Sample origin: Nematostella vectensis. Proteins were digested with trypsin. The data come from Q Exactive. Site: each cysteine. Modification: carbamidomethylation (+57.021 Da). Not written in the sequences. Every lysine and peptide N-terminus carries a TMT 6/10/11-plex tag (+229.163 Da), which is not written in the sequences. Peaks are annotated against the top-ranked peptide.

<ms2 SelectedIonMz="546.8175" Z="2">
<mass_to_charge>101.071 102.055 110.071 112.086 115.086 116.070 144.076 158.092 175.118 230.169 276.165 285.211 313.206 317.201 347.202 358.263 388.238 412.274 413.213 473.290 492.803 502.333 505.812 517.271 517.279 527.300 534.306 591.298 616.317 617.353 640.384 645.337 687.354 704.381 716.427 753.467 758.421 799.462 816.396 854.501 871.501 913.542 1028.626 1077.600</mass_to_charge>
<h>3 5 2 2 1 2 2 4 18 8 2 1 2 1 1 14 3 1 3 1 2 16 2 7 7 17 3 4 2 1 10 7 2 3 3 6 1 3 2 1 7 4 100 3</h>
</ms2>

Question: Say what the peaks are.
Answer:
y1 +R 175.118
y2 +T 276.165
y4 +II 502.333
y5 +D 617.353
y6 +V 716.427
b3 +M[Oxidation]VD 591.298
b4 +I 704.381
y1-NH3 158.092
b2-CH4SO 412.274
b3-CH4SO 527.300
b4-CH4SO 640.384
b5-CH4SO 753.467
b5-H2O 799.462
immonium R-NH3 112.086
whole tag 230.169

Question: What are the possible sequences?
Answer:
#1 M[Oxidation]VDIITR | 99%

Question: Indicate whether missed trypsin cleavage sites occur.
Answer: No missed cleavages.